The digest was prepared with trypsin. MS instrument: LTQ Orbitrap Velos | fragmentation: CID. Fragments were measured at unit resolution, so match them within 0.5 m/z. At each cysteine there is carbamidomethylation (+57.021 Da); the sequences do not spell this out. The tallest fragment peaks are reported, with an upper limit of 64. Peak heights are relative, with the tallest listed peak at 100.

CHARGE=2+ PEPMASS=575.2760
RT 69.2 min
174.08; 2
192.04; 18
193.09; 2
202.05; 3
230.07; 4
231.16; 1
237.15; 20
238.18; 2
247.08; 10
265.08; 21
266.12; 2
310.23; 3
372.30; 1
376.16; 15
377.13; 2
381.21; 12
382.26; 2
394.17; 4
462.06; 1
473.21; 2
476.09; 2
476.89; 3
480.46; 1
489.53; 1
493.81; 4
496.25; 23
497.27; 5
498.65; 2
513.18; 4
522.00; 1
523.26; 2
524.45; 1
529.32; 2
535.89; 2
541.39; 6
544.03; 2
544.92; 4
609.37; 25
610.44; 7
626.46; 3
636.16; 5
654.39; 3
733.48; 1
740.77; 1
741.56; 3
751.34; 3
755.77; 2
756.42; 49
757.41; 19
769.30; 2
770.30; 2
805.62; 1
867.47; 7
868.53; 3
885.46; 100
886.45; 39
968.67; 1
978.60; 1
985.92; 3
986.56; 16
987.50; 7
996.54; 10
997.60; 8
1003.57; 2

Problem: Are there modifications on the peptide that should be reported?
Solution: No reportable modification.

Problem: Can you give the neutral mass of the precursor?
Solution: That works out to 1148.537 Da: (m/z − 1.00728) × 2.

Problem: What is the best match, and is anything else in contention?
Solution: YTEFLDAYK
Match probability: 99%
Also possible: none

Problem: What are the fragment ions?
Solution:
885.46	y7
756.42	y6
886.45	y7 M+1
609.37	y5
496.25	y4
265.08	b2
237.15	a2
757.41	y6 M+1
986.56	y8
376.16	b3-H2O
381.21	y3
247.08	b2-H2O
867.47	y7-H2O
987.50	y8 M+1
610.44	y5 M+1
541.39	b4
497.27	y4 M+1
394.17	b3
513.18	a4
493.81	y8^2+
751.34	b6-H2O
654.39	b5
310.23	y2
523.26	b4-H2O
382.26	y3 M+1

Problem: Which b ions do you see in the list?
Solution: b2, b3, b4 and b5.

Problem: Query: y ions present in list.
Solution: y2, y3, y4, y5, y6, y7 and y8.